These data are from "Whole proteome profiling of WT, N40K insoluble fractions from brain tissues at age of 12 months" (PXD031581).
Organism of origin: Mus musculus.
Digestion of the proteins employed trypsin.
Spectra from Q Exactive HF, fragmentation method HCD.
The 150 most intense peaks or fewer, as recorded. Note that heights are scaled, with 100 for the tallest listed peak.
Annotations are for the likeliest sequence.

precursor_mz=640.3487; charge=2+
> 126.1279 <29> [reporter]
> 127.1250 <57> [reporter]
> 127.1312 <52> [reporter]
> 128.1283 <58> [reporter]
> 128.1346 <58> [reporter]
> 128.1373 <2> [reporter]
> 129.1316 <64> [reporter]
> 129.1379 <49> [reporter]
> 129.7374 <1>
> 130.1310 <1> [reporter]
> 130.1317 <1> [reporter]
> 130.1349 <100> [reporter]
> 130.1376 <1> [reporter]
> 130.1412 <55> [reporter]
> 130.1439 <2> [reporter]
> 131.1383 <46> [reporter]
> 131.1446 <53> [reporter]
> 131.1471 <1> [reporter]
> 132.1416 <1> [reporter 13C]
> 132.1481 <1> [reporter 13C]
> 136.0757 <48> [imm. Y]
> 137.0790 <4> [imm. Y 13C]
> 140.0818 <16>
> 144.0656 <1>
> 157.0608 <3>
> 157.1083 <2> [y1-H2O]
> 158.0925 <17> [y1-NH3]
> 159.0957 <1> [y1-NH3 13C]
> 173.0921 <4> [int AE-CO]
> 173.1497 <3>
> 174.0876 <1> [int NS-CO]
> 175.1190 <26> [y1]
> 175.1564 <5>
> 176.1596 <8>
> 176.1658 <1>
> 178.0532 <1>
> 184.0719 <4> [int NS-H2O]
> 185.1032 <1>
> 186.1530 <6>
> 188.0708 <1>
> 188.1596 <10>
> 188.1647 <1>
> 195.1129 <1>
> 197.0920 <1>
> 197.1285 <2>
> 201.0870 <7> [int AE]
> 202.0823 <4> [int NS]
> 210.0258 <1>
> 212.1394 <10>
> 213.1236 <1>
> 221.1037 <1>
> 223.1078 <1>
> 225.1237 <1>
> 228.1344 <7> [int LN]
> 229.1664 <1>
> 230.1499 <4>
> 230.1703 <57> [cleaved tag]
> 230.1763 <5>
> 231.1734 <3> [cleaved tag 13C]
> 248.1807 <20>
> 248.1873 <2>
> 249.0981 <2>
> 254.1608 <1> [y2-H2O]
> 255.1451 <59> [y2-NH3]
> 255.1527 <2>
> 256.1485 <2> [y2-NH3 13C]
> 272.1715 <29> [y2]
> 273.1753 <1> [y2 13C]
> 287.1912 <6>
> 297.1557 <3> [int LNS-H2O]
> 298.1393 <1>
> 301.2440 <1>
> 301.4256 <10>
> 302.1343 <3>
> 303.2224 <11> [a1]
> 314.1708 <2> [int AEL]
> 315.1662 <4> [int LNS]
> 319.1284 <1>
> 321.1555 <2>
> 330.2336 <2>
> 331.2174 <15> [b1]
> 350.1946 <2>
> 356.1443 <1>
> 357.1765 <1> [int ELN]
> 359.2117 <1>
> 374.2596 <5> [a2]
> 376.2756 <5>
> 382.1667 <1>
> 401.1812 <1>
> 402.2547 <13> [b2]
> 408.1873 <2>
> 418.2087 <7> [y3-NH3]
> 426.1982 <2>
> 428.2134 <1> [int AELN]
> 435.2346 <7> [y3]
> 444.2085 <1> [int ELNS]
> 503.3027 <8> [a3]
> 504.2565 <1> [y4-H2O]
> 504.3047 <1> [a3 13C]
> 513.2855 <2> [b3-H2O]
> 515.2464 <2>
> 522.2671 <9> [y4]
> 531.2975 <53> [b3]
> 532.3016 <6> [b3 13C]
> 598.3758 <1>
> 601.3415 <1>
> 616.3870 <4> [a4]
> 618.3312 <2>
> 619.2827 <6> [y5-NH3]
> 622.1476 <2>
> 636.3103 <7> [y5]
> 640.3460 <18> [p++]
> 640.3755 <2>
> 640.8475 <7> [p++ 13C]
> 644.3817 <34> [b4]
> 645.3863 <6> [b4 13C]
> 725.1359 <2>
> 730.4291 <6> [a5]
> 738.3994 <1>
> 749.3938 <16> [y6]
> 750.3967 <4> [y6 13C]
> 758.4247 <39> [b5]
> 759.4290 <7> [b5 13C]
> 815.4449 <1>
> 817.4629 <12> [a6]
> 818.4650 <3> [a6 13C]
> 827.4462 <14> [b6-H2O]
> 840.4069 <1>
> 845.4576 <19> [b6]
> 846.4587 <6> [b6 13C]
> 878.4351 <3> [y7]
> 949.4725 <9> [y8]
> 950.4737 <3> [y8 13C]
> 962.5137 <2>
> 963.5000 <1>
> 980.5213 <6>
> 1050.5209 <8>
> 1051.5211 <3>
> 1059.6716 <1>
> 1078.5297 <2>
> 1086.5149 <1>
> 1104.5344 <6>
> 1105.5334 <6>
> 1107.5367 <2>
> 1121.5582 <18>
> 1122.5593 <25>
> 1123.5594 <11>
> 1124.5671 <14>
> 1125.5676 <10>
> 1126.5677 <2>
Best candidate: [+229.1629]-TAELNSYPR, confident
PTMs: a TMT 6/10/11-plex tag on the N-terminus; Formula: C53[13C]4H91N14[15N]O18; Calculated monoisotopic mass: 1278.6771 Da; Matched intensity: 82%; Cleavages seen: 8 of 8; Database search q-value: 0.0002; Source protein: Kinase suppressor of Ras 1 (Ksr1, Q61097); Organism: Mus musculus; Precursor neutral mass: 1278.683 Da; Order not shown by the fragments: none